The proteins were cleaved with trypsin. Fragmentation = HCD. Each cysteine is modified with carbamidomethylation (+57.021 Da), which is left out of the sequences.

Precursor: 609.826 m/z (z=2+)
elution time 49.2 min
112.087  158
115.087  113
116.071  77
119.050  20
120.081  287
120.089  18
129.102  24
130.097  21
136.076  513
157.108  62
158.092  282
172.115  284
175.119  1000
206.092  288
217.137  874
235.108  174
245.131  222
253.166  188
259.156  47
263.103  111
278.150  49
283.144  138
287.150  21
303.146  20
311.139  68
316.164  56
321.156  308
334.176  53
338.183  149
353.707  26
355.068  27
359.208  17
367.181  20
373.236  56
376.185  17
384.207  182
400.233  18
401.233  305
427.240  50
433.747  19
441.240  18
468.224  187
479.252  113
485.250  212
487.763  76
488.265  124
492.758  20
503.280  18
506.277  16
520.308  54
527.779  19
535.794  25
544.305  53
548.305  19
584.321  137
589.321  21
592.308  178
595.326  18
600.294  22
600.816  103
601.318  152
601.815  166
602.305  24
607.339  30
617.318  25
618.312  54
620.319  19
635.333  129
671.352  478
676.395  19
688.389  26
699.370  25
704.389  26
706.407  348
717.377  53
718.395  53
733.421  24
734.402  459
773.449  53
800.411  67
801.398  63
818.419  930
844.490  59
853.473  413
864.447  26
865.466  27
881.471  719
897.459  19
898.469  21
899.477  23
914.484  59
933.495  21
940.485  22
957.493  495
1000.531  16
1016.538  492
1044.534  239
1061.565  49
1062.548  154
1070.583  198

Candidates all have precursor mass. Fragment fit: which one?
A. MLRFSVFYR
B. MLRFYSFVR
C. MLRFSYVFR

Select A (MLRFSVFYR). Series b and y, matched ions: 16 for A, 9 for B and 12 for C.

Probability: 0.99
Peak labels:
175.119  y1
338.183  y2
485.250  y3
584.321  y4
671.352  y5
818.419  y6
487.763  y7++
544.305  y8++
245.131  b2
401.233  b3
548.305  b4
635.333  b5
734.402  b6
881.471  b7
441.240  b7++
1044.534  b8
157.108  y1-H2O
158.092  y1-NH3
321.156  y2-NH3
468.224  y3-NH3
800.411  y6-H2O
801.398  y6-NH3
957.493  y7-NH3
479.252  y7-NH3++
1070.583  y8-NH3
535.794  y8-NH3++
384.207  b3-NH3
617.318  b5-H2O
618.312  b5-NH3
717.377  b6-NH3
864.447  b7-NH3
217.137  a2
373.236  a3
520.308  a4
607.339  a5
706.407  a6
853.473  a7
1016.538  a8
600.816  p-H2O++
601.318  p-NH3++
235.108  int FS
283.144  int FY-CO
311.139  int FY
316.164  int FSV-H2O
334.176  int FSV
112.087  immonium R-NH3
120.081  immonium F
136.076  immonium Y
601.815  p-NH3++ iso1